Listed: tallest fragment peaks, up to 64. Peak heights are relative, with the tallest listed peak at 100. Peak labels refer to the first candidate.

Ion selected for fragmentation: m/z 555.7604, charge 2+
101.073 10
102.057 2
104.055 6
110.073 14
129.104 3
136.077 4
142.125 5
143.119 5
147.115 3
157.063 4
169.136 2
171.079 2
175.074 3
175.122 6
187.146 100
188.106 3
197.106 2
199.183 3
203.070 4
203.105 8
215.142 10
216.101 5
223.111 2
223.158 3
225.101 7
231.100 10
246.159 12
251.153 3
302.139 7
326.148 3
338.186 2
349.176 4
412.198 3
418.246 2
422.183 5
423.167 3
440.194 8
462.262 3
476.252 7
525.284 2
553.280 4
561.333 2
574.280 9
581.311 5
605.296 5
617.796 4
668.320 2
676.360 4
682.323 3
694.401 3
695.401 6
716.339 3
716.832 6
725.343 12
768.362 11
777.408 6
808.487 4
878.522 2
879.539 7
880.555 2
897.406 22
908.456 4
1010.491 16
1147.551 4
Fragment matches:
y1 +K	147.115
y3 +SD	349.176
y4 +L	462.262
y5 +V	561.333
y6 +D	676.360
y7 +T	777.408
y8 +M	908.456
b2 +SD	203.070
y1-H2O	129.104
a2	175.074
imm. M	104.055
Candidate: SDMTDVLSDK
Match confidence: highly likely, 90%
Theoretical neutral mass: 1109.4911 Da
Precursor mass error: +13.7 ppm
Backbone bonds with an ion: 7 of 9
Measured neutral mass: 1109.506 Da
Residues the ladder does not order: S1-D2, S8-D9
Probably co-isolated: TEALLYTAAR/2 at m/z 554.81, with y1 175.122, b2 231.100, y2 246.159, b3 302.139, y4 418.246, y5 581.311, y6 694.401, y8 878.522

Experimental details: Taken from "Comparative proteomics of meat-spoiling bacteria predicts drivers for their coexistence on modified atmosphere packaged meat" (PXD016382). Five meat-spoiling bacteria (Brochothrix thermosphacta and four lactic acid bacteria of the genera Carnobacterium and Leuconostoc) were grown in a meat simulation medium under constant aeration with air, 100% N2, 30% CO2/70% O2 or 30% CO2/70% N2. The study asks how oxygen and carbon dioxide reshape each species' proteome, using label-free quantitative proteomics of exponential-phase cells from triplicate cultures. Conditions of this sample: material: bacterial cells; medium: meat simulation medium; time: exponential growth phase. Peptides were generated by digestion with trypsin. The instrument was Q Exactive HF-X, and the fragmentation method was HCD.